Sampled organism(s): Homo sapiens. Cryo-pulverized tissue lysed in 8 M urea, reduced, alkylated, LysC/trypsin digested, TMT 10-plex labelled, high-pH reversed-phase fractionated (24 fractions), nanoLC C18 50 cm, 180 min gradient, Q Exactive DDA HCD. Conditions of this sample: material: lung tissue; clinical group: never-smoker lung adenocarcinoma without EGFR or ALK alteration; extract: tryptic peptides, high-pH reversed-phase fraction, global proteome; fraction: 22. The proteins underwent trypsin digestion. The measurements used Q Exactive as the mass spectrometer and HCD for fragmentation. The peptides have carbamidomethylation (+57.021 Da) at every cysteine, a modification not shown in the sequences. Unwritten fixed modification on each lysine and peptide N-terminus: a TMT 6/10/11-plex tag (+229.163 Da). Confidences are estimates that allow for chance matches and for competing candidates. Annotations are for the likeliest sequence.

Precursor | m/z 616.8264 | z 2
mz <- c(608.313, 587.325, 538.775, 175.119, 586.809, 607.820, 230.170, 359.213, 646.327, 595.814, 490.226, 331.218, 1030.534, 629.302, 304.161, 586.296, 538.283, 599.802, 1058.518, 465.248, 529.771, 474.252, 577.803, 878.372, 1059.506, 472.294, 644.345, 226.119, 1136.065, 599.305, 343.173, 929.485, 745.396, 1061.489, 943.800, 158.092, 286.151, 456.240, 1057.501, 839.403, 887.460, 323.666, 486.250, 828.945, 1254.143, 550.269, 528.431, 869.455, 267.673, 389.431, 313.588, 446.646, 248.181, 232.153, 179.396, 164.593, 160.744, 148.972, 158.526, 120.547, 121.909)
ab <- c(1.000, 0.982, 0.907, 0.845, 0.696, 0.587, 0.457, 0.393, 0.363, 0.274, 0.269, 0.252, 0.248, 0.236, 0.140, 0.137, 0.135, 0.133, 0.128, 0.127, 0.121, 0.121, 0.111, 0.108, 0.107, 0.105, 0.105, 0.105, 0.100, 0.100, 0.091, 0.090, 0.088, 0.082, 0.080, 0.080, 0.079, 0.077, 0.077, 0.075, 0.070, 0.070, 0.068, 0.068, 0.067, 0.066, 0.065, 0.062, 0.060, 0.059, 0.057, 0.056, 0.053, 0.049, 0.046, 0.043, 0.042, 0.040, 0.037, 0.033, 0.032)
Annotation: 175.119: y_1 +R, 304.161: y_2 +E, 646.327: y_5 +GER, 323.666: y_5^2, 359.213: b_1 +E, 472.294: b_2 +L, 587.325: b_3 +D, 644.345: b_4 +G, 929.485: b_6 +ER, 465.248: b_6^2, 1058.518: b_7 +E, 529.771: b_7^2, 158.092: y_1-17, 286.151: y_2-18, 629.302: y_5-17, 456.240: b_6-18^2, 331.218: a_1, 1030.534: a_7, 607.820: prec-18^2, 608.313: prec-17^2, 343.173: int(GER), 230.170: whole tag
First choice: ELDGERER
P(correct): 95%
Alternative assignments: none found
Mods: only the fixed ones
Molecular formula: C47[13C]4H86N15[15N]O19
Theoretical neutral mass: 1231.6360 Da
Matched intensity: 58%
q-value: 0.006
Neutral mass: 1231.638 Da
Residues the ladder does not order: E5-R6